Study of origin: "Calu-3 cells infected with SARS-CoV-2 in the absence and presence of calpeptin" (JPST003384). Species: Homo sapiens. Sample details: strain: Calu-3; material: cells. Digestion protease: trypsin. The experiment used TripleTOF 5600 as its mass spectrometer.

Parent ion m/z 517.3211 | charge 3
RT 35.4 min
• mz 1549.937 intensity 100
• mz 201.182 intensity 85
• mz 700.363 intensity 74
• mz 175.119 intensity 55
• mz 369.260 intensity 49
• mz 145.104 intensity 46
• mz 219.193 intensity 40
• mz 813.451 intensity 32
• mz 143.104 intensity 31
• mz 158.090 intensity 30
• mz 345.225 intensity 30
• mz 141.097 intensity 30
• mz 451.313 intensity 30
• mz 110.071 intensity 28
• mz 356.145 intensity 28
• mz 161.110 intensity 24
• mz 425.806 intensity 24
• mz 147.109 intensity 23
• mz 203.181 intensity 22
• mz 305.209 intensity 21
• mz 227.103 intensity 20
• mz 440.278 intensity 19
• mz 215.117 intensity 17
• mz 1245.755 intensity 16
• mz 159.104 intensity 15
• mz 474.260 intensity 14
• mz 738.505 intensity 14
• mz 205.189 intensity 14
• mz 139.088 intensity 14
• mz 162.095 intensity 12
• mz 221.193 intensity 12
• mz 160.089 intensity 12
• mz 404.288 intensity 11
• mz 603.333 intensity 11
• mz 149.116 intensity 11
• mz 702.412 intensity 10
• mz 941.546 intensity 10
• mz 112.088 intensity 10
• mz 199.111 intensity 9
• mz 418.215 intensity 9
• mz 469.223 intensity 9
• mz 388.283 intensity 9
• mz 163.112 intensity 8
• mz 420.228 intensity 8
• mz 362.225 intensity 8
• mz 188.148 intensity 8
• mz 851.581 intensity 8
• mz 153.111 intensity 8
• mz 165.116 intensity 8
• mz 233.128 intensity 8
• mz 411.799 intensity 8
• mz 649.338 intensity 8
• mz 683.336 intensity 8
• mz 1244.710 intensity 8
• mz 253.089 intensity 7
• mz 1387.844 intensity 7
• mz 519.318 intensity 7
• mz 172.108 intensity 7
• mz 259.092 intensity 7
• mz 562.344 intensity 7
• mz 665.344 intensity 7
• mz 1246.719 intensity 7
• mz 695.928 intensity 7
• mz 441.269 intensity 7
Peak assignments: 112.088 -> R-NH3 immonium, 158.090 -> y1-NH3+, 175.119 -> y1+, 215.117 -> y2-NH3+, 345.225 -> y3+, 356.145 -> int(PEE), 369.260 -> b1++, 425.806 -> b2++, 683.336 -> y6-NH3+, 700.363 -> y6+, 813.451 -> y7+
Peptide: (+304.21)-K(+304.21)LPEELGR (0.99)
Chemical formula: C55[13C]14H120N18[15N]2O19
Theoretical neutral mass: 1548.9449 Da
Precursor mass error: -2.2 ppm
Explained intensity: 29%
Source protein: Spectrin beta chain, non-erythrocytic 1 (SPTBN1, Q01082)
Taxon: Homo sapiens
Order not shown by the fragments: P3-E5, L6-G7